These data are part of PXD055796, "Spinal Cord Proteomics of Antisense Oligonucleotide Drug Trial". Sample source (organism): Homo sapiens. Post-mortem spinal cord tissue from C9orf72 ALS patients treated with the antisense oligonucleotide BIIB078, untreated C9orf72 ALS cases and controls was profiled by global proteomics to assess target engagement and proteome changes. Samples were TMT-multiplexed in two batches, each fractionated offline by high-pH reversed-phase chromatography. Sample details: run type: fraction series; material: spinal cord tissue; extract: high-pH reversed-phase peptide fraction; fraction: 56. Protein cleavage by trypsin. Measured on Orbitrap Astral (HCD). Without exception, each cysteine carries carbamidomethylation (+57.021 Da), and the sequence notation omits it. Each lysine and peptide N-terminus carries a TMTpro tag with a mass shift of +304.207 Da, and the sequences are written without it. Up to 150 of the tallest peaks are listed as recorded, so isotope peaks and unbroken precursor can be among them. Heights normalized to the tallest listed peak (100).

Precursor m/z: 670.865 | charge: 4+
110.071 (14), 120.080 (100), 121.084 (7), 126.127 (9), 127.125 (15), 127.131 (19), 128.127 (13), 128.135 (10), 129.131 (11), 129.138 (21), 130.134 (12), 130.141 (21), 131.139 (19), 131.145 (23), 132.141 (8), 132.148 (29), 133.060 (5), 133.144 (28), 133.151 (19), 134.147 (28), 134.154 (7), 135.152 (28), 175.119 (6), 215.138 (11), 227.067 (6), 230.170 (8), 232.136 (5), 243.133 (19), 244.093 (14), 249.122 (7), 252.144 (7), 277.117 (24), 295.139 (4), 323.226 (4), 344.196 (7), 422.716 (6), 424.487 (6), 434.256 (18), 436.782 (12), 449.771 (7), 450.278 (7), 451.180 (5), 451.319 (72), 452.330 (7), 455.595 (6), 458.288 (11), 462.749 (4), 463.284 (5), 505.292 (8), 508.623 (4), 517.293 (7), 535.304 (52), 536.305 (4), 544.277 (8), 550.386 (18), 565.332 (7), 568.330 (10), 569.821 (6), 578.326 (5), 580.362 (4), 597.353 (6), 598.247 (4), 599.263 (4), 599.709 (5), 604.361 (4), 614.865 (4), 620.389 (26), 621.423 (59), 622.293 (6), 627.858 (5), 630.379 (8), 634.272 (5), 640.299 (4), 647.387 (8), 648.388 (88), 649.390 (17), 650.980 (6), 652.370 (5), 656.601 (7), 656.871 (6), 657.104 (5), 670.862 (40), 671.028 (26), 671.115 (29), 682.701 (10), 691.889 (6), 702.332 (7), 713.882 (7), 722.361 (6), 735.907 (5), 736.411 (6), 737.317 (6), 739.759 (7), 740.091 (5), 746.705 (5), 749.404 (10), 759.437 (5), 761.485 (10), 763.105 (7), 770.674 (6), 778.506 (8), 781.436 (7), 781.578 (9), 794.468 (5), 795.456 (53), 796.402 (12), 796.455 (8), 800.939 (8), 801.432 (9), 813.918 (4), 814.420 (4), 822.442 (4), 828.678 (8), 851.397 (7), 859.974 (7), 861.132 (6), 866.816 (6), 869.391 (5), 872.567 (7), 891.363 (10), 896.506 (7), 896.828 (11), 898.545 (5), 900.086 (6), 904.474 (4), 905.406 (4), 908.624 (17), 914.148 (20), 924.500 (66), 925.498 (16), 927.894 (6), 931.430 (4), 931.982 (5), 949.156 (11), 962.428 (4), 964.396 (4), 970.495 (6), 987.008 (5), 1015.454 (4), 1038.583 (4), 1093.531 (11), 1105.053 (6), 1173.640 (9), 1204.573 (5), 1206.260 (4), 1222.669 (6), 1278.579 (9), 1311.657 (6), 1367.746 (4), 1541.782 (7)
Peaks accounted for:
y1+ +K	451.319
y2+ +V	550.386
y3+ +A	621.423
y11++	822.442
b1+ +E	434.256
b2+ +T	535.304
b3+ +I	648.388
b4+ +F	795.456
b5+ +E	924.500
y9-NH3++	691.889
y10-NH3++	749.404
y11-NH3++	813.918
b2-H2O+	517.293
b3-H2O+	630.379
a3+	620.389
a5+	896.506
prec++++	670.862
int TI	215.138
int EL	243.133
int FE-CO	249.122
int FE	277.117
immonium H	110.071
immonium F	120.080
tag reporter	126.127
tag reporter	127.125
tag reporter	127.131
tag reporter	128.127
tag reporter	128.135
tag reporter	129.131
tag reporter	129.138
tag reporter	130.134
tag reporter	130.141
tag reporter	131.139
tag reporter	131.145
tag reporter	132.141
tag reporter	132.148
tag reporter	133.144
tag reporter	133.151
tag reporter	134.147
tag reporter	134.154
tag reporter	135.152
immonium F isotope	121.084
b2+ isotope	536.305
b3+ isotope	649.390
prec++++ isotope	671.115
b4+ isotope	796.455
y11-NH3++ isotope	814.420
b5+ isotope	925.498
Best match: ETIFELEDEVEQHRAVK - 99%
Formula: C106[13C]14H192N26[15N]4O38; Backbone bonds with an ion: 9 of 16